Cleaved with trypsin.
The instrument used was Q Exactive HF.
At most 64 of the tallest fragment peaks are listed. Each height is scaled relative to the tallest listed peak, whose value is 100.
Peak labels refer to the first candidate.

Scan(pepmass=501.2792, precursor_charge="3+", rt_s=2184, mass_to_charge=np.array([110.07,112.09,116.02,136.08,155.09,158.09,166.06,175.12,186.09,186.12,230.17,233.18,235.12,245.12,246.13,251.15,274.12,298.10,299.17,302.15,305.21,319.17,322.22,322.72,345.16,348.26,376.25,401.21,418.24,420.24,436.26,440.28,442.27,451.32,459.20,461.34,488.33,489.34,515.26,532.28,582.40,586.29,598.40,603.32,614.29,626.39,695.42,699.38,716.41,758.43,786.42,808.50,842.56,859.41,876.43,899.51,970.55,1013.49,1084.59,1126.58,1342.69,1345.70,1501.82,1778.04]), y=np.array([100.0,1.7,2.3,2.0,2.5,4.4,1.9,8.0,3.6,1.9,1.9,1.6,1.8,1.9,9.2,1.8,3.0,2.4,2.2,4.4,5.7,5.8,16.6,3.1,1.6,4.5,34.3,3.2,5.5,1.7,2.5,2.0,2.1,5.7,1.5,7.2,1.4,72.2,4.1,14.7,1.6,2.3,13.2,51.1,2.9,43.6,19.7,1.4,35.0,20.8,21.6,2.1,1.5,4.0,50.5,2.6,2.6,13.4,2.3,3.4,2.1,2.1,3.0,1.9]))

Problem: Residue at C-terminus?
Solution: Arginine [R].

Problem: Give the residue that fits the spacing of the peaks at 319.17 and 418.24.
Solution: That is a gap of 99.07, so it matches valine (V) (residue mass 99.07).

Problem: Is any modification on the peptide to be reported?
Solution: Yes: a TMTpro tag on the N-terminus and carbamidomethylation on C4.

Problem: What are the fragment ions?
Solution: y1 at 175.12; y3 at 319.17; y4 at 418.24; y5 at 532.28; y6 at 603.32; y7 at 716.41; y8 at 876.43; y9 at 1013.49; y10 at 1126.58; b1 at 376.25; b2 at 489.34; b3 at 626.39; b4 at 786.42; b5 at 899.51; b6 at 970.55; b7 at 1084.59; y1-NH3 at 158.09; y2-NH3 at 245.12; y3-NH3 at 302.15; y4-NH3 at 401.21; y5-NH3 at 515.26; y6-NH3 at 586.29; y7-NH3 at 699.38; y8-NH3 at 859.41; a1 at 348.26; a2 at 461.34; a3 at 598.40; a4 at 758.43; precursor at 1501.82; internal-AN at 186.09; internal-C[+57.0215]I-CO at 246.13; internal-LH at 251.15; internal-C[+57.0215]I at 274.12; internal-HC[+57.0215] at 298.10; internal-IAN at 299.17; internal-C[+57.0215]IA at 345.16; internal-C[+57.0215]IAN at 459.20; Imm-H at 110.07; Imm-R-NH3 at 112.09; tag ion at 305.21

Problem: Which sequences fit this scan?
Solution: [+304.2071]-ALHC[+57.0215]IANVGSR
Conf.: 99%

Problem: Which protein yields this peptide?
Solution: AP-2 complex subunit alpha-2 (Ap2a2, P18484), residues 131 to 141; the same sequence is also encoded elsewhere (other genes: 1).

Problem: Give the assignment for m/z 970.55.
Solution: m/z 970.55: b6, the first 6 residues (ALHCIA), charge 1+.